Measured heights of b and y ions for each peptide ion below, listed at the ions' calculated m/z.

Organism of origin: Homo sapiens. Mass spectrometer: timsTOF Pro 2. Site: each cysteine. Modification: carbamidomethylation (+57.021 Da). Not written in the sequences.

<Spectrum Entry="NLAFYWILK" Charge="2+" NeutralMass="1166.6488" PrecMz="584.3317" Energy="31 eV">
<mz_values>228.134 260.197 299.171 373.281 446.240 559.360 609.303 722.424 869.492 940.529 1021.551 1053.613</mz_values>
<intensity_values>0.37 0.40 0.55 0.14 0.42 0.36 0.29 0.56 0.80 1.00 0.18 0.55</intensity_values>
<label>"b2" "y2" "b3" "y3" "b4" "y4" "b5" "y5" "y6" "y7" "b8" "y8"</label>
</Spectrum>

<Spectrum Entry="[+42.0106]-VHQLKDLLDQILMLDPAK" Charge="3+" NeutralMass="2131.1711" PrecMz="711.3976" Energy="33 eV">
<mz_values>279.145 407.204 520.288 543.314 674.354 763.410 806.953 863.495 909.495 927.524</mz_values>
<intensity_values>0.91 0.37 0.46 0.61 0.56 1.00 0.69 0.62 0.57 0.66</intensity_values>
<label>"b2" "b3" "b4" "y5" "y6" "b6" "y14^2" "y15^2" "b15^2" "y16^2"</label>
</Spectrum>

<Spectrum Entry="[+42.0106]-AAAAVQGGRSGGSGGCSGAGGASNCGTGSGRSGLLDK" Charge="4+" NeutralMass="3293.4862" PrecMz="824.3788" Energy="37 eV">
<mz_values>256.129 327.166 426.235 613.797 693.813 711.344 754.860 765.839 790.378 801.358 824.437 847.400 911.429 911.469 954.945 1034.960 1091.982 1112.544 1226.587 1386.618</mz_values>
<intensity_values>0.62 0.79 0.79 0.58 1.00 0.69 0.53 0.56 0.75 0.84 0.43 0.36 0.99 0.46 0.61 0.53 0.77 0.32 0.13 0.41</intensity_values>
<label>"b3" "b4" "b5" "b15^2" "b16^2" "y14^2" "y15^2" "b18^2" "y16^2" "b19^2" "b9" "y18^2" "y20^2" "b10" "y21^2" "y22^2" "y24^2" "b13" "b15" "b16"</label>
</Spectrum>

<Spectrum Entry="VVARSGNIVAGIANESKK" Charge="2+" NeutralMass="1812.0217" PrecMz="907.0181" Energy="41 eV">
<mz_values>362.240 513.314 684.379 967.568 1024.590 1208.711</mz_values>
<intensity_values>1.00 0.32 0.91 0.90 0.80 0.72</intensity_values>
<label>"y3" "b5" "b7" "b10" "b11" "b13"</label>
</Spectrum>

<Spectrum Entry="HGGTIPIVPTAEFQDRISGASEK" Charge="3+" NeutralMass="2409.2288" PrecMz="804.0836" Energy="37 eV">
<mz_values>276.155 466.241 487.277 491.246 563.294 578.278 619.312 676.378 719.352 775.446 818.402 847.463 860.444 867.936 962.490 973.005 973.547 1024.532 1044.584 1090.549 1108.582 1173.626 1635.797</mz_values>
<intensity_values>0.49 0.37 0.43 0.20 0.40 0.22 0.45 0.47 0.32 0.46 1.00 0.41 0.33 0.38 0.29 0.33 0.44 0.34 0.53 0.22 0.34 0.36 0.41</intensity_values>
<label>"y2" "b5" "b10^2" "y5" "b6" "y6" "y11^2" "b7" "y13^2" "b8" "y15^2" "y8" "b16^2" "y16^2" "y9" "y18^2" "b10" "b20^2" "b11" "y10" "y21^2" "b12" "y15"</label>
</Spectrum>

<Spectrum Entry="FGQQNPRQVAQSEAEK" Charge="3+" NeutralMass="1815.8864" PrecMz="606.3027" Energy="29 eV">
<mz_values>205.097 333.156 476.235 478.738 563.267 573.299 575.257 621.826 627.821 678.847 691.326 742.876 762.363 806.906 828.411 835.416 835.898 1055.538</mz_values>
<intensity_values>0.43 0.55 0.60 0.68 0.48 0.28 0.27 0.46 0.04 0.47 0.39 0.85 0.59 0.38 0.27 1.00 0.21 0.20</intensity_values>
<label>"b2" "b3" "y4" "b8^2" "y5" "y10^2" "b5" "y11^2" "b11^2" "y12^2" "y6" "y13^2" "y7" "y14^2" "b7" "y15^2" "b15^2" "b9"</label>
</Spectrum>

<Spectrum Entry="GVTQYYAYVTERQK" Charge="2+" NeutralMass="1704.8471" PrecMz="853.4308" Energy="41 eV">
<mz_values>275.171 386.203 431.272 549.267 560.315 661.363 712.330 760.431 783.367 923.495 946.431 994.532 1146.547 1157.595 1275.589 1320.658 1448.717 1559.749</mz_values>
<intensity_values>0.52 0.40 1.00 0.99 0.50 0.77 0.59 0.37 0.35 0.36 0.31 0.60 0.61 0.77 0.16 0.56 0.61 0.12</intensity_values>
<label>"y2" "b4" "y3" "b5" "y4" "y5" "b6" "y6" "b7" "y7" "b8" "y8" "b10" "y9" "b11" "y10" "y11" "b13"</label>
</Spectrum>

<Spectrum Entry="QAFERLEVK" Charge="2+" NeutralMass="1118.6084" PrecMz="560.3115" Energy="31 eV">
<mz_values>246.181 488.308 632.315 644.409 745.399 773.452 874.442 920.520 973.510 991.557</mz_values>
<intensity_values>1.00 0.56 0.12 0.47 0.72 0.85 0.70 0.91 0.60 0.58</intensity_values>
<label>"y2" "y4" "b5" "y5" "b6" "y6" "b7" "y7" "b8" "y8"</label>
</Spectrum>

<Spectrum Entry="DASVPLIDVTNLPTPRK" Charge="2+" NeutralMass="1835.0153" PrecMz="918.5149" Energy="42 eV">
<mz_values>274.103 400.267 470.225 583.309 711.451 811.420 825.494 1025.610 1125.579 1140.637 1238.663 1253.721 1366.805 1463.858</mz_values>
<intensity_values>0.68 0.97 1.00 0.65 0.68 0.51 0.08 0.58 0.81 0.41 0.58 0.49 0.40 0.36</intensity_values>
<label>"b3" "y3" "b5" "b6" "y6" "b8" "y7" "y9" "b11" "y10" "b12" "y11" "y12" "y13"</label>
</Spectrum>

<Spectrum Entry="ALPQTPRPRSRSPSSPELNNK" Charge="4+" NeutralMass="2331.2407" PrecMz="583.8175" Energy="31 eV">
<mz_values>261.156 357.693 375.199 488.283 617.325 714.378 766.426 888.442 922.990 962.011 979.532 1036.553 1072.527</mz_values>
<intensity_values>0.65 0.59 0.90 0.49 0.67 0.55 0.56 0.79 0.69 0.98 1.00 0.45 0.21</intensity_values>
<label>"y2" "y6^2" "y3" "y4" "y5" "y6" "b14^2" "y8" "b17^2" "y17^2" "b18^2" "b19^2" "y10"</label>
</Spectrum>